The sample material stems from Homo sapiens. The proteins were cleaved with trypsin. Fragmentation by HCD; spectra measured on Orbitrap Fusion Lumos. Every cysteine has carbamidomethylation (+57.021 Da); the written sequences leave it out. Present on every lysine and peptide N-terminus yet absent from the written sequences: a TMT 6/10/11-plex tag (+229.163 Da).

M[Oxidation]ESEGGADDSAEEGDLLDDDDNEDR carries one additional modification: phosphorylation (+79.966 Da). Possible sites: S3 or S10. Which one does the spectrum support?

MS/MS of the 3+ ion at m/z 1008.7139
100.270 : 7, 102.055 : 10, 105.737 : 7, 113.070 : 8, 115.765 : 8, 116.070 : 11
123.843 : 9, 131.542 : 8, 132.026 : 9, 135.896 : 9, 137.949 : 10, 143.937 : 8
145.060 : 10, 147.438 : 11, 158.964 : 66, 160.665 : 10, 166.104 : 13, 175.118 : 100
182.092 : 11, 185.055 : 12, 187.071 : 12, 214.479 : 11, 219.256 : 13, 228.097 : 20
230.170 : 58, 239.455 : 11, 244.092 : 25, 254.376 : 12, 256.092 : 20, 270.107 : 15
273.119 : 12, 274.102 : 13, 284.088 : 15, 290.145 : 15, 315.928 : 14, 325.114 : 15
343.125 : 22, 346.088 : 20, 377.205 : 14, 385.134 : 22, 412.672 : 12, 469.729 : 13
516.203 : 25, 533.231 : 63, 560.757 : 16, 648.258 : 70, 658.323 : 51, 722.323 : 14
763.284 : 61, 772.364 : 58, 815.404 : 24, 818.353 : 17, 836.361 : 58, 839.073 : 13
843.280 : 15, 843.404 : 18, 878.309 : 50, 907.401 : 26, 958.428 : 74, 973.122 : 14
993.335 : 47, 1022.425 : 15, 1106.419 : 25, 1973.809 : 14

It is on S10, making the peptide M[Oxidation]ESEGGADDS[Phospho]AEEGDLLDDDDNEDR. Ion(s) b6+ at 836.361, b7+ at 907.401 and b8+ at 1022.425: match for S10, no match for S3.

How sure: secure, 99%
Ion assignments: 175.118: y1+, 290.145: y2+, 533.231: y4+, 648.258: y5+, 763.284: y6+, 878.309: y7+, 993.335: y8+, 1106.419: y9+, 377.205: b1+, 722.323: b4+, 836.361: b6+, 907.401: b7+, 1022.425: b8+, 273.119: y2-NH3+, 516.203: y4-NH3+, 658.323: b4-CH4SO+, 772.364: b6-CH4SO+, 818.353: b6-H2O+, 843.404: b7-CH4SO+, 958.428: b8-CH4SO+, 187.071: int EG, 244.092: int NE, 256.092: int SEG-H2O, 274.102: int SEG, 346.088: int DDD, 102.055: E immonium, 230.170: whole tag